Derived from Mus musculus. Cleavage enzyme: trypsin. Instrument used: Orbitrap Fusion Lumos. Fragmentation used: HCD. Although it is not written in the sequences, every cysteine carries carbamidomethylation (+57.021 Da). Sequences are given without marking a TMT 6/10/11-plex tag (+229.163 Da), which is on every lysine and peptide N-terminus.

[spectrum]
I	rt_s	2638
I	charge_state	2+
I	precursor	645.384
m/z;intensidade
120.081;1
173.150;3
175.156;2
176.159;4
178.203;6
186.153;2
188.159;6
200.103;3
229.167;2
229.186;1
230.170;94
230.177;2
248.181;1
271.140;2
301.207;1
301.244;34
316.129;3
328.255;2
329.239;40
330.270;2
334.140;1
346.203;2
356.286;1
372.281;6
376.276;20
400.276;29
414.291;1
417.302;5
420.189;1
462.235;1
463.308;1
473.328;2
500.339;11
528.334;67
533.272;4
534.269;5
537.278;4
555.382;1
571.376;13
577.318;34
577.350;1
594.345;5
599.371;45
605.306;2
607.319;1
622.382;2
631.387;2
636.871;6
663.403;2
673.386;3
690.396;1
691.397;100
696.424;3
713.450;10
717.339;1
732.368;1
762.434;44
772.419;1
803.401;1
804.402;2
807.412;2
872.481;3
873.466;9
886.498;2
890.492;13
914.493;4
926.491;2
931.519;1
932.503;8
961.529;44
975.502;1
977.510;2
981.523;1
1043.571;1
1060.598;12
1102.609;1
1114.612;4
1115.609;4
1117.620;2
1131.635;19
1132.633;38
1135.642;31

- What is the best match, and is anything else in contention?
  VAQAPW[Dioxidation]K, probability 90%

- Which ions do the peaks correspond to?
  y1 376.276; y2 594.345; y3 691.397; y4 762.434; y5 890.492; y6 961.529; b1 329.239; b2 400.276; b3 528.334; b4 599.371; b5 696.424; b6 914.493; y2-NH3 577.318; y3-H2O 673.386; y5-NH3 873.466; a1 301.244; a2 372.281; a3 500.339; a4 571.376; a6 886.498; p-NH3++ 636.871; AQ internal 200.103; AQA internal 271.140; PW[Dioxidation] internal 316.129; whole tag 230.170

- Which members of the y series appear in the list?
  y1, y2, y3, y4, y5 and y6.

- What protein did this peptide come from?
  Carbamoyl-phosphate synthase [ammonia], mitochondrial (Cps1, Q8C196), residues 1101 to 1107.

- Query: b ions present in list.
  b1, b2, b3, b4, b5 and b6.